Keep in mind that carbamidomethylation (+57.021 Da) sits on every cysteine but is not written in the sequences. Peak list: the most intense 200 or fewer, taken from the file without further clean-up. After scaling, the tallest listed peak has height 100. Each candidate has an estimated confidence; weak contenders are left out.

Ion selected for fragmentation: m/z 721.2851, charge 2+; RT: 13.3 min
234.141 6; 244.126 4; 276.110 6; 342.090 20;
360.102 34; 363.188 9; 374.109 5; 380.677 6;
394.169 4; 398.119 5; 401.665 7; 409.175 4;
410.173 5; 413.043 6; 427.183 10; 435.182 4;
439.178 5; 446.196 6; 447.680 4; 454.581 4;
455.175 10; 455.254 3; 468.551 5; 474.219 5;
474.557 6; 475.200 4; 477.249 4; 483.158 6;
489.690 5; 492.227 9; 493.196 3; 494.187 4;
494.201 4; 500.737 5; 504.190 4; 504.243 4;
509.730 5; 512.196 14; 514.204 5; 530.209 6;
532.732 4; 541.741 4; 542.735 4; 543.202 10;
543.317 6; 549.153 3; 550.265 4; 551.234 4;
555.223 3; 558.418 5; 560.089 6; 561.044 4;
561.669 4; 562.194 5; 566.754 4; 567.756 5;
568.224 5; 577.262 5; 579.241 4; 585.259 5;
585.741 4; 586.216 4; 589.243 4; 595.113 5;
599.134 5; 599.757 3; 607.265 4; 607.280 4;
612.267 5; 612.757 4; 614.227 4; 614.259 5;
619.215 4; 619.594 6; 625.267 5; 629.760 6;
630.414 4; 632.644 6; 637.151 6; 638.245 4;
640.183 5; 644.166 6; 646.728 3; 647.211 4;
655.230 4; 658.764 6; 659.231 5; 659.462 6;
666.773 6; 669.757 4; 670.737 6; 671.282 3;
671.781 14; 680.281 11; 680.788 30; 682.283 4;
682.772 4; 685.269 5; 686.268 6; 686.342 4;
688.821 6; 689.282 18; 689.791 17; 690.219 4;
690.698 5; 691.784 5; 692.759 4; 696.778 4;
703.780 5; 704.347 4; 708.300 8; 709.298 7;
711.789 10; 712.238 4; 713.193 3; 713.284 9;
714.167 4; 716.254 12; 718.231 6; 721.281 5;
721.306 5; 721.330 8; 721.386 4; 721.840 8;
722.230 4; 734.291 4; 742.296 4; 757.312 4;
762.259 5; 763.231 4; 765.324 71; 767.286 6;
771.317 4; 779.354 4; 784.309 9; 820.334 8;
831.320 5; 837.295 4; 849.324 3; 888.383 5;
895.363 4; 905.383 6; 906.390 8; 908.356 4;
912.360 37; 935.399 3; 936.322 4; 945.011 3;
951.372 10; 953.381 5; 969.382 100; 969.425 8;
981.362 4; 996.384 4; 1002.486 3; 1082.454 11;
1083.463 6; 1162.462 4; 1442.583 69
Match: EDDLGM[Oxidation]GTDEESK (0.99)
Modifications: oxidation on M6; Calculated mass: 1440.5562 Da; Precursor mass error: -0.4 ppm; Explained intensity: 37%; Cleavages seen: 9 of 12; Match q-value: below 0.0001; Residues the ladder does not order: E1-D3, S12-K13
Peaks accounted for: y2 at 234.141 | y3 at 363.188 | y4 at 492.227 | y5 at 607.265 | y6 at 708.300 | y7 at 765.324 | y8 at 912.360 | y9 at 969.382 | y10 at 1082.454 | y10^2+ at 541.741 | b3 at 360.102 | b5 at 530.209 | y4-18 at 474.219 | y4-17 at 475.200 | y5-18 at 589.243 | y8-18^2+ at 447.680 | y9-64 at 905.383 | y9-18 at 951.372 | y10-18^2+ at 532.732 | b3-18 at 342.090 | b4-18 at 455.175 | b5-18 at 512.196 | b6-18 at 659.231 | b7-18 at 716.254 | b8-64 at 771.317 | precursor-64^2+ at 689.282 | precursor^2+ at 721.281 | y6 iso1 at 709.298 | y10 iso1 at 1083.463

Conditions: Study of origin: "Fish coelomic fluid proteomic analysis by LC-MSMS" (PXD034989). Enzymatic digestion was performed using trypsin. Measured on timsTOF Pro.